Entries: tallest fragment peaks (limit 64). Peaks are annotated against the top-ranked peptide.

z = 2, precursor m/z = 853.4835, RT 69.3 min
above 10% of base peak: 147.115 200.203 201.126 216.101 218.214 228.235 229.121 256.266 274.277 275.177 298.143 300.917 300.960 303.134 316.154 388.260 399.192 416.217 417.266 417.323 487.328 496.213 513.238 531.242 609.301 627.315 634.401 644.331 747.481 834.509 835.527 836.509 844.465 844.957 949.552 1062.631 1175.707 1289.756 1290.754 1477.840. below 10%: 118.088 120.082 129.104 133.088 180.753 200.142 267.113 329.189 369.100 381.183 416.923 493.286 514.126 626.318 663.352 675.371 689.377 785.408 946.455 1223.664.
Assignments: 120.082 [imm. F] | 129.104 [y1-H2O] | 147.115 [y1] | 200.142 [y2-H2O] | 201.126 [a2] | 216.101 [int TN] | 229.121 [b2] | 275.177 [y3] | 298.143 [b3-H2O] | 303.134 [int STN] | 316.154 [b3] | 388.260 [y4] | 399.192 [b4-H2O] | 416.217 [int LSTN] | 487.328 [y5] | 513.238 [b5-H2O] | 531.242 [b5] | 626.318 [b6-H2O] | 627.315 [b6-NH3] | 634.401 [y6] | 644.331 [b6] | 747.481 [y7] | 834.509 [y8] | 844.465 [precursor-H2O(2+)] | 844.957 [precursor-NH3(2+)] | 949.552 [y9] | 1062.631 [y10] | 1175.707 [y11] | 1289.756 [y12] | 1290.754 [y12 iso1] | 1477.840 [y14]
Candidate peptides: {"DLSTNILDSLFVLGAK": "high, 99%"}
PTMs: none; Theoretical neutral mass: 1704.9298 Da; Precursor error: +13.3 ppm; Cleavages seen: 13 of 15; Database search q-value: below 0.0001; Precursor neutral mass: 1704.952 Da; Order not shown by the fragments: D1-L2, G14-A15

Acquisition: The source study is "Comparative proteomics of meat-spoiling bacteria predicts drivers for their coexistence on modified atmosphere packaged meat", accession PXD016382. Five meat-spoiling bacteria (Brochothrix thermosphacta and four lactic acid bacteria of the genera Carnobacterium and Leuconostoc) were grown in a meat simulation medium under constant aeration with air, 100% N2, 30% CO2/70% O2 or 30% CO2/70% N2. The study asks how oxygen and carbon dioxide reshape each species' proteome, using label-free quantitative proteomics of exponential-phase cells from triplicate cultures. Protease: trypsin. Run on Q Exactive HF-X, fragmented with HCD.